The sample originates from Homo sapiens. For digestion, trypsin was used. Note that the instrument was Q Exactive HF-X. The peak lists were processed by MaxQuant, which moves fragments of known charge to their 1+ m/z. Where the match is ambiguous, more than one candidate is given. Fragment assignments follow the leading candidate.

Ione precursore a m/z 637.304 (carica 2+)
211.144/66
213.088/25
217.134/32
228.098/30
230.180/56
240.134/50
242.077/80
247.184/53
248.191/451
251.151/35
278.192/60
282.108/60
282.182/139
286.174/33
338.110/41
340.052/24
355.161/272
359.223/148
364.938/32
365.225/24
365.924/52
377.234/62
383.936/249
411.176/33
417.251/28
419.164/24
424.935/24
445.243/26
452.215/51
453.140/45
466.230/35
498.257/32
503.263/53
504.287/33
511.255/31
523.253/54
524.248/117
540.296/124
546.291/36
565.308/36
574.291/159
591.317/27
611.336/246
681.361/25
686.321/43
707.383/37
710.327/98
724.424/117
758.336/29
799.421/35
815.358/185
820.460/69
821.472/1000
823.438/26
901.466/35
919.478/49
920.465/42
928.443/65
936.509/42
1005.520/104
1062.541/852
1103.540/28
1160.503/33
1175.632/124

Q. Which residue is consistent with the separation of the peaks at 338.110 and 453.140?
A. The gap amounts to 115.030; the matching residue is aspartate (D) at residue mass 115.027.

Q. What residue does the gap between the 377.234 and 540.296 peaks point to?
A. The gap equals 163.062 and corresponds to tyrosine (Y), which has a residue mass of 163.063.

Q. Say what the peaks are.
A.
248.19,y2
377.23,y3
540.30,y4
611.34,y5
724.42,y6
821.47,y7
936.51,y8
1160.50,y10
338.11,b3
453.14,b4
230.18,y2-H2O
359.22,y3-H2O
707.38,y6-NH3
919.48,y8-NH3
1005.52,y9-H3PO4
503.26,y9-H3PO4++
1062.54,y10-H3PO4
240.13,b3-H3PO4
355.16,b4-H3PO4
452.22,b5-H3PO4
565.31,b6-H3PO4
928.44,b9-H3PO4
211.14,internal-PL
213.09,internal-DP
282.18,internal-PLA
340.05,internal-GS(+79.97)D
445.24,internal-PLAY
574.29,internal-PLAYE

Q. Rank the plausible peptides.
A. IGS(+79.97)DPLAYEPK(+4.03), 99%

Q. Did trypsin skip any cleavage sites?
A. None present.

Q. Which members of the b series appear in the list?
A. b3 and b4.